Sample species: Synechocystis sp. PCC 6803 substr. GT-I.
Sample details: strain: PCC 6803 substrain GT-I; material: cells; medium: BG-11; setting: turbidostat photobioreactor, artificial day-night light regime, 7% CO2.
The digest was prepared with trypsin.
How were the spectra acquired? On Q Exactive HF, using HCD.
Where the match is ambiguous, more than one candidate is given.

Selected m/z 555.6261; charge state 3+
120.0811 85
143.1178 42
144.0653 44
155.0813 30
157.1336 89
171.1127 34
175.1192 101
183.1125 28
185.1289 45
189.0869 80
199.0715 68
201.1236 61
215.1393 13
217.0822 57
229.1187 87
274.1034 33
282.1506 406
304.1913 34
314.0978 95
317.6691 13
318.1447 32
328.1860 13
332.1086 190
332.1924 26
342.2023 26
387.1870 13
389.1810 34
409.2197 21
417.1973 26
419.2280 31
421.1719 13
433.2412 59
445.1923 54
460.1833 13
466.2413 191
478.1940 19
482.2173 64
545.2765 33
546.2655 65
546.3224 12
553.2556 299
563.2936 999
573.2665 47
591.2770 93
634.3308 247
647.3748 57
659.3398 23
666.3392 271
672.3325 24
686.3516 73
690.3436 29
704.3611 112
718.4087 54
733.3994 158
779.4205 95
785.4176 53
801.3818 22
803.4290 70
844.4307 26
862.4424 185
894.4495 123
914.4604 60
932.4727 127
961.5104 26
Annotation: 175.1192 y1 | 409.2197 y3 | 466.2413 y4 | 563.2936 y5 | 282.1506 y5(2+) | 634.3308 y6 | 317.6691 y6(2+) | 733.3994 y7 | 862.4424 y8 | 961.5104 y9 | 171.1127 b2 | 419.2280 b4 | 591.2770 b6 | 704.3611 b7 | 803.4290 b8 | 932.4727 b9 | 546.2655 y5-NH3 | 844.4307 y8-H2O | 573.2665 b6-H2O | 686.3516 b7-H2O | 785.4176 b8-H2O | 914.4604 b9-H2O | 143.1178 a2 | 155.0813 int(PG) | 201.1236 int(DL-CO) | 229.1187 int(DL) | 274.1034 int(TGD) | 318.1447 int(PGY) | 328.1860 int(DLV) | 342.2023 int(LVE) | 387.1870 int(TGDL) | 389.1810 int(APGY) | 421.1719 int(FTGD) | 120.0811 immonium F
Peptide: LGFTGDLVEVAPGYAR, probability 0.99
Modifications: none
Calculated mass: 1663.8570 Da
Error: -0.3 ppm
Backbone bonds with an ion: 11 of 15
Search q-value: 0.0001
Residues whose order the peaks leave open: L1-G2, F3-T4, G5-D6, Y14-A15
Further peaks fit a co-eluting peptide: DTDLLAC(cam)FR/2 at m/z 555.77, with 217.0822 b2 | 332.1086 b3 | 445.1923 b4 | 482.2173 y3 | 553.2556 y4 | 666.3392 y5 | 779.4205 y6 | 894.4495 y7